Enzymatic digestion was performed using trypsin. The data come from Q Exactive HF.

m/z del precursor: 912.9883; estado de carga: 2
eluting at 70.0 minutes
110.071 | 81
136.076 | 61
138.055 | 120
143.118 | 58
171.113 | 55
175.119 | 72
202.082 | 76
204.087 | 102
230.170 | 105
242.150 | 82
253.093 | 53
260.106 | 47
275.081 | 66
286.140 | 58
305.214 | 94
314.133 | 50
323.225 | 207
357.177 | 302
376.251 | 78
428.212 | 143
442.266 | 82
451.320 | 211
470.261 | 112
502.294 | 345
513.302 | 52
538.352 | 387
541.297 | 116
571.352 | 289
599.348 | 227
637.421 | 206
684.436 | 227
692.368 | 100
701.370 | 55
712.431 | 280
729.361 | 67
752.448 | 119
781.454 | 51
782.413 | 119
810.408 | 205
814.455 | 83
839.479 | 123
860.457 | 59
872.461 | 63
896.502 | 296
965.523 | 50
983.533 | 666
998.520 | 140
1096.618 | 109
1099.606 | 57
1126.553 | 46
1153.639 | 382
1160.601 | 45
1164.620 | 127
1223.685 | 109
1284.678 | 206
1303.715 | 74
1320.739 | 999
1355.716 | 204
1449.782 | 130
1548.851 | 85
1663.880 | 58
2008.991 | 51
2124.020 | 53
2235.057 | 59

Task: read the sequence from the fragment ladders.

The 2+ precursor ion, m/z 912.9883, has neutral mass 1823.962 Da.

The y series is read from the C-terminus and starts from water plus a proton (19.018):
y1 451.320: +432.302 = K(+304.21)
y2 538.352: +87.032 = S
y3 637.421: +99.069 = V
y4 752.448: +115.027 = D
y5 839.479: +87.031 = S
y6 896.502: +57.023 = G
y7 983.533: +87.031 = S
y8 1096.618: +113.085 = L/I
y9 1153.639: +57.021 = G
y10 1284.678: +131.039 = M
y11 1355.716: +71.038 = A
Mass difference, last y ion to MH+: 469.25 = an unresolved gap

In the b series, reading runs from the N-terminus and begins at a proton (1.007):
b ion 357.177: +356.170 = an unresolved gap
b ion 470.261: +113.084 = L/I
b ion 541.297: +71.036 = A
b ion 729.361: +188.064 = a gap that could be G + M, or S + T

Combined: {356.170}LAMGLSGSDVSK(+304.21). These steps give only the mass of each gap. Mass does not tell L from I, so L stands for either.

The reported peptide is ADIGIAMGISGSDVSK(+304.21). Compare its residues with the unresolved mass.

356.170 = ADIG (calculated 356.170)
Total: 1823.962 Da calculated, 1823.962 Da from the precursor.

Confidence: 0.99
Fragment assignments: y1 (451.320); y2 (538.352); y3 (637.421); y4 (752.448); y5 (839.479); y6 (896.502); y7 (983.533); y8 (1096.618); y9 (1153.639); y10 (1284.678); y11 (1355.716); b4 (357.177); b5 (470.261); b6 (541.297); b8 (729.361); y7-H2O (965.523); a5 (442.266); a6 (513.302); a8 (701.370); internal GIA (242.150); internal AMG (260.106); internal DIG (286.140); intact tag (305.214)